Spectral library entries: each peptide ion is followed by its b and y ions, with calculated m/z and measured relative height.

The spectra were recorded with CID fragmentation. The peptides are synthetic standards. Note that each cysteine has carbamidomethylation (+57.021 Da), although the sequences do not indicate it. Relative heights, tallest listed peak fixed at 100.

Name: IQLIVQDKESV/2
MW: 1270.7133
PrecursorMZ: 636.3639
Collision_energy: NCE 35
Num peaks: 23
205.12 11 y2
242.15 47 b2
334.16 2 y3
355.23 61 b3
459.25 2 y8^2
462.26 10 y4
468.32 31 b4
469.79 2 b8^2
515.79 3 y9^2
534.31 25 b9^2
567.39 27 b5
577.28 91 y5
579.82 18 y10^2
695.45 16 b6
705.34 42 y6
804.41 100 y7
810.47 11 b7
917.49 54 y8
938.57 10 b8
1030.58 98 y9
1067.61 54 b9
1154.64 11 b10
1158.64 1 y10

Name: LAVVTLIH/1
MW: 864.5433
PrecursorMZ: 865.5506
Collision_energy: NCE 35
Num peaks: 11
269.16 5 y2
284.20 2 b3
382.24 9 y3
383.27 4 b4
483.29 17 y4
484.31 20 b5
582.36 10 y5
597.40 100 b6
681.43 8 y6
710.48 76 b7
752.47 6 y7

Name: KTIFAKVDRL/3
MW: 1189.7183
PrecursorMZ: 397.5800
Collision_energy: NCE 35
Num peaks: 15
251.65 10 y4^2
288.20 6 y2
315.70 5 y5^2
351.22 2 y6^2
403.23 12 y3
424.75 14 y7^2
452.27 1 b8^2
481.30 26 y8^2
502.30 30 y4
531.82 100 y9^2
561.34 4 b5
630.39 4 y5
689.43 2 b6
701.43 2 y6
848.50 3 y7

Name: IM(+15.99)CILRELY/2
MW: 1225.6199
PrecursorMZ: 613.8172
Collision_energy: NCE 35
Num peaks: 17
182.08 2 y1
261.13 6 b2
295.17 4 y2
402.22 3 b6^2
421.16 4 b3
466.74 59 b7^2
523.28 100 b8^2
534.24 5 b4
557.28 3 y8^2
580.31 12 y4
647.33 5 b5
693.39 8 y5
803.43 6 b6
806.48 4 y6
932.47 22 b7
966.51 23 y7
1045.55 12 b8